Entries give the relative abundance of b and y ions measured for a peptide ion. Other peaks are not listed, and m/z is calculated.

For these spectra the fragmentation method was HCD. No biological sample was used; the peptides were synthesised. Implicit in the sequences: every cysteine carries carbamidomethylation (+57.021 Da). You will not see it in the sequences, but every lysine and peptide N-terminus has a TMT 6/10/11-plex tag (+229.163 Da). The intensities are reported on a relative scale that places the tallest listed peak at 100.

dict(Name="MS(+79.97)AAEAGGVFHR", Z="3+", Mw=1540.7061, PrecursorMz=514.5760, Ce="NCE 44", mass=np.array([156.593, 175.119, 230.127, 279.661, 308.172, 312.178, 336.682, 361.211, 459.246, 528.209, 558.315, 599.246, 615.336, 670.283, 672.358, 743.395, 799.326, 872.437]), y=np.array([4, 100, 8, 4, 4, 47, 4, 19, 52, 10, 7, 14, 16, 19, 41, 25, 9, 6]), ion=["y2++", "y1", "y3++", "y4++", "y5++", "y2", "y6++", "b1", "y3", "b2", "y4", "b3", "y5", "b4", "y6", "y7", "b5", "y8"])

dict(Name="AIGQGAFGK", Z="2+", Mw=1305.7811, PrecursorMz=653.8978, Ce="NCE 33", mass=np.array([301.207, 376.276, 414.291, 433.297, 471.313, 503.798, 580.366, 599.371, 651.403, 656.393, 708.424, 727.430, 836.483, 874.498, 893.504, 931.520, 1006.588]), y=np.array([100, 21, 72, 39, 26, 4, 35, 32, 15, 16, 43, 22, 10, 14, 52, 4, 27]), ion=["b1", "y1", "b2", "y2", "b3", "y8++", "y3", "b4", "y4", "b5", "y5", "b6", "y6", "b7", "y7", "b8", "y8"])

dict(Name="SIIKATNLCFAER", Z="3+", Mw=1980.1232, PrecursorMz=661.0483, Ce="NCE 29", mass=np.array([175.119, 317.202, 375.199, 430.286, 450.818, 486.336, 522.267, 536.860, 543.370, 593.882, 650.424, 682.298, 719.887, 730.439, 776.429, 795.382, 803.973, 832.971, 839.492, 904.013, 909.425, 1010.472, 1081.510]), y=np.array([100, 21, 5, 30, 34, 34, 12, 23, 22, 76, 49, 9, 24, 83, 23, 10, 36, 27, 29, 59, 16, 23, 27]), ion=["y1", "b1", "y3", "b2", "b4++", "b5++", "y4", "b6++", "b3", "b7++", "b8++", "y5", "y10++", "b9++", "y11++", "y6", "b10++", "y12++", "b11++", "b12++", "y7", "y8", "y9"])

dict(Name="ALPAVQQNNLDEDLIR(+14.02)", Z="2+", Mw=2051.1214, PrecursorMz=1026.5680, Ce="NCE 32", mass=np.array([189.135, 301.207, 302.219, 414.291, 415.303, 511.344, 530.330, 582.381, 659.372, 681.450, 774.399, 809.508, 819.926, 876.468, 887.483, 937.567, 1001.526, 1051.610, 1115.569, 1165.653, 1243.628, 1278.737, 1371.686, 1393.764, 1470.755, 1522.806, 1541.792, 1637.833, 1638.845, 1750.917, 1751.929, 1864.001]), y=np.array([22, 55, 5, 100, 35, 3, 8, 17, 25, 21, 5, 12, 18, 7, 3, 5, 5, 3, 7, 3, 8, 2, 11, 8, 7, 2, 4, 6, 53, 2, 6, 2]), ion=["y1", "b1", "y2", "b2", "y3", "b3", "y4", "b4", "y5", "b5", "y6", "b6", "y14++", "y15++", "y7", "b7", "y8", "b8", "y9", "b9", "y10", "b10", "y11", "b11", "y12", "b12", "y13", "b13", "y14", "b14", "y15", "b15"])

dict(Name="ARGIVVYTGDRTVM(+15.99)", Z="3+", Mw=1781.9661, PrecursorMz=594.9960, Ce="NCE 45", mass=np.array([166.053, 229.158, 257.669, 265.122, 301.207, 314.211, 363.745, 413.279, 457.308, 494.811, 514.330, 522.270, 545.335, 573.845, 627.414, 631.359, 694.319, 726.482, 795.367, 825.551, 988.614, 1261.710]), y=np.array([62, 52, 64, 20, 36, 47, 100, 81, 9, 47, 14, 3, 20, 23, 31, 89, 12, 42, 9, 31, 6, 5]), ion=["y1", "b2++", "b3++", "y2", "b1", "b4++", "b5++", "b6++", "b2", "b7++", "b3", "y4", "b8++", "b9++", "b4", "b10++", "y6", "b5", "y7", "b6", "b7", "b10"])

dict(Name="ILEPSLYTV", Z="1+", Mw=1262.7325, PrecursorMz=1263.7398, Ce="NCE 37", mass=np.array([219.134, 343.254, 456.338, 585.381, 679.366, 682.434, 769.466, 882.550, 1045.613]), y=np.array([3, 100, 69, 81, 1, 8, 20, 8, 3]), ion=["y2", "b1", "b2", "b3", "y6", "b4", "b5", "b6", "b7"])

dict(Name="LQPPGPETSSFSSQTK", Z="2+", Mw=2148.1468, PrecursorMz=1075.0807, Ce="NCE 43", mass=np.array([343.254, 376.276, 471.313, 477.323, 568.366, 605.382, 692.414, 722.440, 779.446, 791.402, 839.928, 926.514, 1013.547, 1100.578, 1201.626, 1427.722, 1484.743, 1581.796]), y=np.array([100, 24, 66, 21, 4, 7, 11, 3, 14, 1, 4, 5, 5, 5, 3, 2, 2, 2]), ion=["b1", "y1", "b2", "y2", "b3", "y3", "y4", "b5", "y5", "y13++", "y14++", "y6", "y7", "y8", "y9", "y11", "y12", "y13"])

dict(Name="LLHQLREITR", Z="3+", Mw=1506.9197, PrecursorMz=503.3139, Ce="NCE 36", mass=np.array([175.119, 276.167, 297.202, 337.701, 343.254, 361.232, 389.251, 394.243, 417.774, 456.338, 458.272, 495.824, 518.293, 526.802, 560.345, 583.344, 593.397, 616.887, 667.411, 674.394, 721.456, 834.540]), y=np.array([100, 11, 20, 2, 39, 49, 20, 6, 6, 68, 10, 12, 49, 20, 29, 38, 51, 17, 40, 5, 9, 4]), ion=["y1", "y2", "b3++", "y5++", "b1", "b4++", "y3", "y6++", "b5++", "b2", "y7++", "b6++", "y4", "y8++", "b7++", "y9++", "b3", "b8++", "b9++", "y5", "b4", "b5"])

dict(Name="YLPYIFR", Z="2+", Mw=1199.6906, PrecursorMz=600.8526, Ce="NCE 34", mass=np.array([175.119, 322.187, 348.197, 393.234, 435.271, 506.318, 598.335, 603.370, 695.388, 766.434, 808.472, 879.518, 1026.586]), y=np.array([100, 8, 2, 75, 5, 98, 3, 6, 68, 79, 38, 57, 21]), ion=["y1", "y2", "y5++", "b1", "y3", "b2", "y4", "b3", "y5", "b4", "y6", "b5", "b6"])

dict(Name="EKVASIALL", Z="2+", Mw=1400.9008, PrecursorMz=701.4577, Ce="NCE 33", mass=np.array([245.186, 359.213, 443.792, 487.308, 543.850, 579.368, 635.910, 973.608, 1086.692, 1157.729]), y=np.array([4, 1, 5, 18, 35, 100, 48, 1, 1, 2]), ion=["y2", "b1", "b4++", "b5++", "b6++", "b7++", "b8++", "b5", "b6", "b7"])

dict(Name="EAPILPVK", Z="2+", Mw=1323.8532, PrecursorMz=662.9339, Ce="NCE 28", mass=np.array([343.244, 359.213, 376.276, 430.250, 475.344, 483.831, 527.303, 572.397, 640.387, 685.481, 753.471, 798.565, 895.618, 949.592, 966.655]), y=np.array([1, 51, 29, 100, 2, 4, 3, 88, 20, 19, 48, 2, 49, 8, 16]), ion=["y4++", "b1", "y1", "b2", "y2", "y7++", "b3", "y3", "b4", "y4", "b5", "y5", "y6", "b7", "y7"])

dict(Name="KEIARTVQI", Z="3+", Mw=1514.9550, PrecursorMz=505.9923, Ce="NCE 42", mass=np.array([132.102, 260.160, 294.218, 358.739, 415.281, 450.800, 528.850, 579.374, 616.378, 628.908, 687.415, 692.937, 716.471, 800.499, 829.555, 900.592, 929.541]), y=np.array([27, 11, 22, 100, 63, 60, 8, 6, 13, 8, 16, 3, 3, 13, 2, 3, 13]), ion=["y1", "y2", "b1++", "b2++", "b3++", "b4++", "b5++", "b6++", "y5", "b7++", "y6", "b8++", "b2", "y7", "b3", "b4", "y8"])